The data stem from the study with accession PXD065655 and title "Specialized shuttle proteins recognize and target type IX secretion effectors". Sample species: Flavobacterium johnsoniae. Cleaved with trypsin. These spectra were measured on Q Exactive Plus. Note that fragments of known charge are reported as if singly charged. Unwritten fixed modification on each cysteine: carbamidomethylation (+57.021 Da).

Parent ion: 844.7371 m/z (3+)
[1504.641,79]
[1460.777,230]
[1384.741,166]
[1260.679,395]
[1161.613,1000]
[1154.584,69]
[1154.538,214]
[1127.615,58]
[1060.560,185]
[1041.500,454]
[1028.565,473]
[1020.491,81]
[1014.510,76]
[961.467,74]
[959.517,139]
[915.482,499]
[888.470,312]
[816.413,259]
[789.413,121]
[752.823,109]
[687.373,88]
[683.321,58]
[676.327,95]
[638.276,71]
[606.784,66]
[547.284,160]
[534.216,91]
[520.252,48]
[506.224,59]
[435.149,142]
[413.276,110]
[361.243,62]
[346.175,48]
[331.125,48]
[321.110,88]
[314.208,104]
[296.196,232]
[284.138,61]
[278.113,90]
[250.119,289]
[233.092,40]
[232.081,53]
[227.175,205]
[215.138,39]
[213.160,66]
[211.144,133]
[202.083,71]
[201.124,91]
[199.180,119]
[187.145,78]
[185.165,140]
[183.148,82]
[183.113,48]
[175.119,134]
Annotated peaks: 361.243 is y3, 687.373 is y5, 816.413 is y6, 915.482 is y7, 1028.565 is y8, 1127.615 is y9, 520.252 is b4, 683.321 is b5, 1504.641 is b12
Candidates:
* FPQFYYNDESNVLVEYYTIK | 90%
PTMs: none
Matched intensity: 20%
Bonds covered: 8 of 19
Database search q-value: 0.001
Species: Flavobacterium johnsoniae
Precursor neutral mass: 2531.189 Da